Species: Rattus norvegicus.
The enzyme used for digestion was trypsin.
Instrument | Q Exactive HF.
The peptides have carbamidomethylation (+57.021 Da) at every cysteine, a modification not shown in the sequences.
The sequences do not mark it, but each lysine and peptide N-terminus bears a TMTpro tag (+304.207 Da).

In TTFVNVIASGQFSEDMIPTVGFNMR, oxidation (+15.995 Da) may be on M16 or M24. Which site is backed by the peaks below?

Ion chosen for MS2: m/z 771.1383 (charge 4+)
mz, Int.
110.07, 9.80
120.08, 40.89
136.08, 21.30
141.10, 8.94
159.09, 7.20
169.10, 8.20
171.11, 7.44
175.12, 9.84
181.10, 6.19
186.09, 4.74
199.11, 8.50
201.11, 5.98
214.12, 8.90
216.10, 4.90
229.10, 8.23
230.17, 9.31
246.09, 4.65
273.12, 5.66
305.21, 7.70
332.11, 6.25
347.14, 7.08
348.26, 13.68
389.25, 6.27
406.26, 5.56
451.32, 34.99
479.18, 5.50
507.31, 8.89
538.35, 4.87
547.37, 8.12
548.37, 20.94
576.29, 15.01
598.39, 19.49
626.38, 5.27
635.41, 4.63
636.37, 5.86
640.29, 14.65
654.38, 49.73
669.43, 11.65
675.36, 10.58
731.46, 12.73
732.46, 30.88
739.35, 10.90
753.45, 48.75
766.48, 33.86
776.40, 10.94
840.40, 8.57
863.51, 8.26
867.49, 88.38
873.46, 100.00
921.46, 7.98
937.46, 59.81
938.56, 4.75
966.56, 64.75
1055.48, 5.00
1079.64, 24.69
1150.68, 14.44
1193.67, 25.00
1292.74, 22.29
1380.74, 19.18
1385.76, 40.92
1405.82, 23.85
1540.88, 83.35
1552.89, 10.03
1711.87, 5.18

Position of the modification: M24. Written out: TTFVNVIASGQFSEDMIPTVGFNM[Oxidation]R. A modification at M24 accounts for y6 at 739.35, y7 at 840.40 and y8 at 937.46, whereas one at M16 does not.

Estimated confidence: almost certain, 99%
Fragment assignments: y1 = 175.12, y5 = 640.29, y6 = 739.35, y7 = 840.40, y8 = 937.46, b1 = 406.26, b2 = 507.31, b3 = 654.38, b4 = 753.45, b5 = 867.49, b6 = 966.56, b7 = 1079.64, b8 = 1150.68, y5-CH4SO = 576.29, y6-CH4SO = 675.36, y7-CH4SO = 776.40, y8-CH4SO = 873.46, b3-H2O = 636.37, a3 = 626.38, a6 = 938.56, int. ASG = 216.10, int. SGQ = 273.12, int. SED = 332.11, int. FSED = 479.18, Imm-F = 120.08, intact tag = 305.21